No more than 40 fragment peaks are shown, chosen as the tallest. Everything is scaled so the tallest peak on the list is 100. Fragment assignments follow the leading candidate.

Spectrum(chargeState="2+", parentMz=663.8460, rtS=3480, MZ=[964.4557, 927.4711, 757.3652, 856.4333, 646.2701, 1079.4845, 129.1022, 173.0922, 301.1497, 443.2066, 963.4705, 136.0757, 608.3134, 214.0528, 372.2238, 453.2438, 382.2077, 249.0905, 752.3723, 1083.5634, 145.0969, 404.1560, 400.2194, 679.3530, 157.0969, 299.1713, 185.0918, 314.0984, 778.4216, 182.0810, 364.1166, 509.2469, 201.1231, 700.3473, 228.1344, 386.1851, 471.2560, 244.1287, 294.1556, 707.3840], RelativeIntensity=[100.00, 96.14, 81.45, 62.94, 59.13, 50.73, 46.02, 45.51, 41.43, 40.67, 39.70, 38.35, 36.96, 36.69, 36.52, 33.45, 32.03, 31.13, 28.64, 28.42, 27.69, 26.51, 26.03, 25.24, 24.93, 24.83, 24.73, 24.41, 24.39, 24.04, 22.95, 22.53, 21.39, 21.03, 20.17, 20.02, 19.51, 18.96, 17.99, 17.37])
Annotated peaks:
- y3+, 386.1851
- y4+, 443.2066
- y7+, 700.3473
- y8+, 757.3652
- y9+, 856.4333
- y10+, 927.4711
- y12+, 1083.5634
- b2+, 173.0922
- b3+, 244.1287
- b4+, 301.1497
- b5+, 400.2194
- b6+, 471.2560
- b5-H2O+, 382.2077
- b6-H2O+, 453.2438
- a2+, 145.0969
- a5+, 372.2238
- int GV-CO, 129.1022
- int GV, 157.0969
- int AGV, 228.1344
- int VGH, 294.1556
- int AAGV, 299.1713
Best candidate: TAAGVAVGSAVGHVM
Match probability: 99%
Other possibilities: -
Chemical formula: C56H95N17O18S
Theoretical neutral mass: 1325.6762 Da
Error: +1.0 ppm
Share of listed intensity explained: 54%
Organism: Homo sapiens
Neutral mass: 1325.677 Da

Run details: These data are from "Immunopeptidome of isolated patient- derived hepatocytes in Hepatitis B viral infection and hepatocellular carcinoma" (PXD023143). The sample comes from Homo sapiens. The sample: extract: HLA-I bound peptides (immunoprecipitation). Protease treatment was omitted before the peptides were measured. MS/MS on Orbitrap Fusion Lumos, fragmentation by HCD.